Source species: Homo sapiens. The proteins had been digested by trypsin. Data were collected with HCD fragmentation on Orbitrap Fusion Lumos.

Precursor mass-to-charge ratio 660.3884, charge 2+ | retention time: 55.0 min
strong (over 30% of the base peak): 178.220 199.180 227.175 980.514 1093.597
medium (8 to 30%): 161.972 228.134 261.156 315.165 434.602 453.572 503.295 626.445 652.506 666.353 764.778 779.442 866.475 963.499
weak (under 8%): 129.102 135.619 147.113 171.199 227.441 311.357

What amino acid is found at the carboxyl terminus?
Residue: lysine (K).

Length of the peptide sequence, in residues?
Number of residues: 10.

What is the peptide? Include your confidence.
- LIINSLYK(gg)NK, 99%

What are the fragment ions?
y1 (147.113), y2 (261.156), y3 (503.295), y4 (666.353), y5 (779.442), y6 (866.475), y7 (980.514), y8 (1093.597), b2 (227.175), y1-H2O (129.102), y7-NH3 (963.499), a2 (199.180), internal IN (228.134), internal INS (315.165)

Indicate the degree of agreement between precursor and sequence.
Error +1.0 ppm vs. calculated m/z 660.3877.

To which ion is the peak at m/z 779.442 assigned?
The peak at m/z 779.442 is y5: the last 5 residues (LYKNK), charge 1+.